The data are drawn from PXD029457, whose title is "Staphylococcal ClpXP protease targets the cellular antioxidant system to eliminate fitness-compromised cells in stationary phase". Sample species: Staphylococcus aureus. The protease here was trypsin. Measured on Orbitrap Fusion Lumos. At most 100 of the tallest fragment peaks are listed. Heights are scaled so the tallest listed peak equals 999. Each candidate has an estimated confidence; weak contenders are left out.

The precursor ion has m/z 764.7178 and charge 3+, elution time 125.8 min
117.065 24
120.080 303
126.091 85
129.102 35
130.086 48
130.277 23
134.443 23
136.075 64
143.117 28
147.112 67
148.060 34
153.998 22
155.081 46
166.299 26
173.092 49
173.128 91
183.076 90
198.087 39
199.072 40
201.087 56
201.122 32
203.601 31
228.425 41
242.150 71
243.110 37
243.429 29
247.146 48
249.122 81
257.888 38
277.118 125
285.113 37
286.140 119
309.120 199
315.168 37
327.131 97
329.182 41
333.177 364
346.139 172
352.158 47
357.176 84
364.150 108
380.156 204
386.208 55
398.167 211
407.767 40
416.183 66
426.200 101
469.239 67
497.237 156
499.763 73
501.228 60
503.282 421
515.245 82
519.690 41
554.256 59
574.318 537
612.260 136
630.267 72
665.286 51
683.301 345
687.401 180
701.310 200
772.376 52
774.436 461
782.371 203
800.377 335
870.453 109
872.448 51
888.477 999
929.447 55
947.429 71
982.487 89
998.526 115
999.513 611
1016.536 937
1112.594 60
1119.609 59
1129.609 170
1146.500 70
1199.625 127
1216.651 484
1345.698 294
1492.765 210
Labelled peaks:
ion	m/z
immonium F	120.080
immonium K(ac)-NH3	126.091
y1-H2O	129.102
y1-NH3	130.086
immonium K(ac)	143.117
y1	147.112
a2	173.092
int(SI-CO)	173.128
b2-H2O	183.076
b2	201.087
int(SI)	201.122
int(IQ)	242.150
int(QN)	243.110
int(VF)	247.146
int(FE-CO)	249.122
int(FE)	277.118
int(AVD)	286.140
y3-H2O	315.168
b4-H2O	327.131
int(SIQ)	329.182
y3	333.177
int(FES-H2O)	346.139
int(K(+42.01)GE)	357.176
int(FES)	364.150
b5-H2O	398.167
b5	416.183
b6-H2O	497.237
y9-H2O++	499.763
y4	503.282
b6	515.245
y5	574.318
b7-H2O	612.260
b7	630.267
b8-H2O	683.301
y6	687.401
b8	701.310
y7	774.436
b9-H2O	782.371
b9	800.377
y8	888.477
b10-H2O	929.447
y9-H2O	998.526
y9-NH3	999.513
y9	1016.536
y10-NH3	1112.594
y10	1129.609
y11-NH3	1199.625
y11	1216.651
y12	1345.698
y13	1492.765
Possible peptides:
1) EAGSAVDAVFESIQNSLAK(+42.01)GEK: highly likely
PTMs: acetylation on K19
Protein match: DNA-binding protein HU (hup, Q99U17)
Protein's organism: Staphylococcus aureus
Order not fixed by the main ion series: E1-A2, G3-A5, G20-E21